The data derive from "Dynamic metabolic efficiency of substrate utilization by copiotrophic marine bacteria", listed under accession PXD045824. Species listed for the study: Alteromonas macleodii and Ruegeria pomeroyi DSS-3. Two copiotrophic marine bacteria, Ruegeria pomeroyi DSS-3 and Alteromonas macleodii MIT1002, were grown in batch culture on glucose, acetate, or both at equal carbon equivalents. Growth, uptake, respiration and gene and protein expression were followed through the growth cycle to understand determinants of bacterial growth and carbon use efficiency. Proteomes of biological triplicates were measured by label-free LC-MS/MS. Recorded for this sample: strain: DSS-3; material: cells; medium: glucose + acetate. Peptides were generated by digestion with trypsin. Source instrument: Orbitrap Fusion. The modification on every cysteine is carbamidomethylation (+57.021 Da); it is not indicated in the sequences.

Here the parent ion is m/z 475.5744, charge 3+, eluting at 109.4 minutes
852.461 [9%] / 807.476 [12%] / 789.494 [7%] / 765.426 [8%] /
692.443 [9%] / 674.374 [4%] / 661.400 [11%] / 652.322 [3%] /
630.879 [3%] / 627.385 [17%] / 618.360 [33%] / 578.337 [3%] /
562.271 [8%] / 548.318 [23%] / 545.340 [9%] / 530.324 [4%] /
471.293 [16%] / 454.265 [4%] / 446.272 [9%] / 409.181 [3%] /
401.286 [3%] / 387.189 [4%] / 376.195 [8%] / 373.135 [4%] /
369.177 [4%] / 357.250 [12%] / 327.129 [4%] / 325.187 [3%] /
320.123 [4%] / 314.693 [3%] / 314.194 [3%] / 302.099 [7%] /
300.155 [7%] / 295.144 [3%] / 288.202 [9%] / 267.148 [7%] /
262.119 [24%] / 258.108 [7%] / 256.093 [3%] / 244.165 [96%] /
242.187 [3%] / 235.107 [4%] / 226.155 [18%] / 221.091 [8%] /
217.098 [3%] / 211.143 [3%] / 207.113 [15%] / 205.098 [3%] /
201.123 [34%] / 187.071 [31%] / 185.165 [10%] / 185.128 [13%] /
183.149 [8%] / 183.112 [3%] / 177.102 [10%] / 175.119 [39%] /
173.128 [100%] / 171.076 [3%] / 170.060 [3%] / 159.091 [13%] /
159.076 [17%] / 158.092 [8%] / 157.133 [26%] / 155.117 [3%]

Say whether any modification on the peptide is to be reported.
No modifications to list.

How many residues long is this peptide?
Length: 13 residues.

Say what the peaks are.
244.165 y2, 357.250 y3, 471.293 y4, 618.360 y5, 765.426 y6, 852.461 y7, 201.123 b2, 387.189 b4, 226.155 y2-H2O, 454.265 y4-NH3, 183.112 b2-H2O, 369.177 b4-H2O, 173.128 a2, 157.133 int(IA-CO), 159.076 int(AD-CO), 183.149 int(LP-CO), 185.128 int(IA), 187.071 int(AD), 207.113 int(SF-CO), 211.143 int(LP), 217.098 int(SF-H2O), 235.107 int(SF), 258.108 int(ADA), 262.119 int(FN), 267.148 int(FF-CO), 295.144 int(FF), 300.155 int(IAD), 302.099 int(DAD), 325.187 int(NLP), 373.135 int(ADAD)

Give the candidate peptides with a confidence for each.
1) SIADADSFFNLPK	99%

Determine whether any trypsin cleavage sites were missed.
No.

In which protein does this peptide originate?
Cytoplasmic protein (SPO3566, Q5LMJ7, Ruegeria pomeroyi), residues 232 to 244.

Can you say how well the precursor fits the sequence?
Error +2.1 ppm vs. calculated m/z 475.5734.

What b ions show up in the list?
b2 and b4.